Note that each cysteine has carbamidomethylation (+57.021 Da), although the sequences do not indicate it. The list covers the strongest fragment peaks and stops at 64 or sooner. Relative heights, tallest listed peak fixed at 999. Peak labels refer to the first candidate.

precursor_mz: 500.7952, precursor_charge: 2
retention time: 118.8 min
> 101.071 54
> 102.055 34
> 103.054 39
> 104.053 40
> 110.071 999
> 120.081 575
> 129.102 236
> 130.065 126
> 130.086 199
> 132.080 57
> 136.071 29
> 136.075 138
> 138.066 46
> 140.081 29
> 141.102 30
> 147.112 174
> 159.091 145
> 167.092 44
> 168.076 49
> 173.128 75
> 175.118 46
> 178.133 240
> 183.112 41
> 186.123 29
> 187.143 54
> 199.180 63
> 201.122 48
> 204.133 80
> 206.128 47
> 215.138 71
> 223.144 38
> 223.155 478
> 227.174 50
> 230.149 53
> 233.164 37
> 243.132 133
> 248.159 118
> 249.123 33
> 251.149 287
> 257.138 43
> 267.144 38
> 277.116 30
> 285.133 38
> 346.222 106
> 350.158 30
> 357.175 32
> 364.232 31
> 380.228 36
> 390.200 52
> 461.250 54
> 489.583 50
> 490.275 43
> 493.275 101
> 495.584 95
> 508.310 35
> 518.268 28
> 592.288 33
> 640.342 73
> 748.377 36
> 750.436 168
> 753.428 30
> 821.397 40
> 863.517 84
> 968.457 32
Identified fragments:
* 147.112 = y1 +K
* 248.159 = y2 +T
* 508.310 = y4 +FL
* 750.436 = y6 +LE
* 863.517 = y7 +I
* 251.149 = b2 +HI
* 364.232 = b3 +L
* 493.275 = b4 +E
* 640.342 = b5 +F
* 753.428 = b6 +L
* 129.102 = y1-H2O
* 130.086 = y1-NH3
* 230.149 = y2-H2O
* 346.222 = b3-H2O
* 223.155 = a2
* 187.143 = int. LT-CO
* 199.180 = int. IL-CO
* 215.138 = int. LT
* 227.174 = int. IL
* 243.132 = int. LE
* 249.123 = int. EF-CO
* 277.116 = int. EF
* 390.200 = int. LEF
* 102.055 = imm E
* 110.071 = imm H
* 120.081 = imm F
Likeliest peptide: HILEFLTK (secure, 99%)
Molecular formula: C48H77N11O12
Calculated mass: 999.5753 Da
Mass error: +0.5 ppm
Explained intensity: 67%
Species: Brugia malayi
Neutral mass: 999.576 Da
Likely co-fragmented peptide: QGVLHFTQMAWGK (3+), giving y2 204.133, y4 461.250, y5 592.288, y7 821.397, y8 968.457

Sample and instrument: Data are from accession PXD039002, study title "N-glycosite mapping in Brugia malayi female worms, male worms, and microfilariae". The specimen is from Brugia malayi. The sample: material: microfilariae; time: microfilariae; treatment: PNGase F deglycosylation in 18O water; extract: total tryptic peptides (no enrichment). Protease for the digest: trypsin. Fragmentation: HCD; instrument: Q Exactive.